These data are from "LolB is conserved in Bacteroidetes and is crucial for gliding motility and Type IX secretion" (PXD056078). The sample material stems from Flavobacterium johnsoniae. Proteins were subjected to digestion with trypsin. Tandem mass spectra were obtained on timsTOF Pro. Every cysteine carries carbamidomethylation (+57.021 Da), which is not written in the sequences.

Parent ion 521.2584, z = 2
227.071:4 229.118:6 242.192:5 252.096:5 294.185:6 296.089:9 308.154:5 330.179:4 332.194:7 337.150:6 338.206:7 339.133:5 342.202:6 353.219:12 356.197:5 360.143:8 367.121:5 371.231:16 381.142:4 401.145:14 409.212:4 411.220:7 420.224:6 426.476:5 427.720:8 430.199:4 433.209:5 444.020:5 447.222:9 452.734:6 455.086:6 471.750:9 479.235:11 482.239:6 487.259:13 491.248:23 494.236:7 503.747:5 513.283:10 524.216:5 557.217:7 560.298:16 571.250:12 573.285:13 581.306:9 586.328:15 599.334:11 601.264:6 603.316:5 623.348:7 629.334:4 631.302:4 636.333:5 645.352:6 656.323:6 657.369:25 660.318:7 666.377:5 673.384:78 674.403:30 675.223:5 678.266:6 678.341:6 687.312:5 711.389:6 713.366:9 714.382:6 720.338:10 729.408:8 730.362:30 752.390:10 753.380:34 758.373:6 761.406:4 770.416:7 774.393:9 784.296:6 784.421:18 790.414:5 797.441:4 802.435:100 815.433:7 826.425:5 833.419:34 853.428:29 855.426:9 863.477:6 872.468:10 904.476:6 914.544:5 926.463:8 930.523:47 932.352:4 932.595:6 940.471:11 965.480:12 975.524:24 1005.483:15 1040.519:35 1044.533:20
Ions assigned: 487.259 is y4 | 586.328 is y5 | 657.369 is y6 | 815.433 is y8 | 356.197 is y3-NH3 | 711.389 is y7-NH3 | 797.441 is y8-H2O | 296.089 is b3-H2O | 367.121 is b4-H2O
Candidate: EN[Ammonia-loss]SAAVNTPR [40%]